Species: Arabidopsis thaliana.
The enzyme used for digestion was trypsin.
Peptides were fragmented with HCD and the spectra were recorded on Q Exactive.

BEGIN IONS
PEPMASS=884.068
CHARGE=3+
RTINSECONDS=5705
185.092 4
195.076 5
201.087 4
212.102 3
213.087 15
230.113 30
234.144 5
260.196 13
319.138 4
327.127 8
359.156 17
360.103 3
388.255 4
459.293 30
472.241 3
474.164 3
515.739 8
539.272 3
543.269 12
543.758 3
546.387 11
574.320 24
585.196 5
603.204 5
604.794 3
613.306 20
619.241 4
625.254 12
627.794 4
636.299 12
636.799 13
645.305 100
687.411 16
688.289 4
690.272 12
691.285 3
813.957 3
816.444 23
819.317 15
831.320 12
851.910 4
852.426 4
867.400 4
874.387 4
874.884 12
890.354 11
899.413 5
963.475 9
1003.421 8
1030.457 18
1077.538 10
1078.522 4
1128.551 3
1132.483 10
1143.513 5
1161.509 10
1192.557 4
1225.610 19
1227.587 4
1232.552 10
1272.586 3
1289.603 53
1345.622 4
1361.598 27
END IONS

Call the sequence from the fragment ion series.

The precursor is at m/z 884.068, its charge is 3+, and its neutral mass is 2649.182 Da.

From the C-terminus, the y series, with water plus one proton (19.018) as its origin:
y2 260.196: +241.178 = possibly K + L/I (order not shown)
y3 388.255: +128.059 = Q
y4 459.293: +71.038 = A
y5 574.320: +115.027 = D
y6 687.411: +113.091 = L/I
y7 816.444: +129.033 = E
y8 963.475: +147.031 = M(+15.99)
y9 1077.538: +114.063 = N
y10 1192.557: +115.019 = D
y11 1289.603: +97.046 = P
From the final y ion to the whole peptide (MH+): 1360.59 = a stretch that the mass alone does not identify

b series, N-terminal end first, starting from the mass of a proton (1.007):
b2 230.113: +229.106 = possibly Q + T (order not shown)
b3 359.156: +129.043 = E
b4 472.241: +113.085 = L/I
b? 1030.457: +558.216 = a stretch that the mass alone does not identify
b? 1161.509: +131.052 = M
b? 1232.552: +71.043 = A
b? 1361.598: +129.046 = E

What the steps support is [229.106 Da]EL[558.216 Da]MAEPDNM(ox)ELDAQ[241.178 Da]; they leave the rest open. L is written for L/I.

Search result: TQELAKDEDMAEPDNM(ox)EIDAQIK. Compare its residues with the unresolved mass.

TQ weighs 229.106, for the gap of 229.106.
AKDED weighs 558.229, for the gap of 558.216.
IK weighs 241.179, for the gap of 241.178.
The whole peptide comes to 2649.179 Da, against 2649.182 measured.

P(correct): 0.99
Annotated peaks:
- 201.087: internal-AE
- 212.102: b2-18
- 213.087: b2-17
- 230.113: b2
- 260.196: y2
- 327.127: internal-PDN
- 359.156: b3
- 360.103: internal-DED
- 388.255: y3
- 459.293: y4
- 472.241: b4
- 474.164: internal-PDNM(ox)
- 515.739: b9(2+)
- 539.272: y9(2+)
- 574.320: y5
- 603.204: internal-PDNM(ox)E
- 613.306: y11-64(2+)
- 636.299: y11-18(2+)
- 636.799: y11-17(2+)
- 645.305: y11(2+)
- 687.411: y6
- 816.444: y7
- 963.475: y8
- 1030.457: b9
- 1077.538: y9
- 1128.551: y10-64
- 1143.513: b10-18
- 1161.509: b10
- 1192.557: y10
- 1225.610: y11-64
- 1232.552: b11
- 1272.586: y11-17
- 1289.603: y11
- 1361.598: b12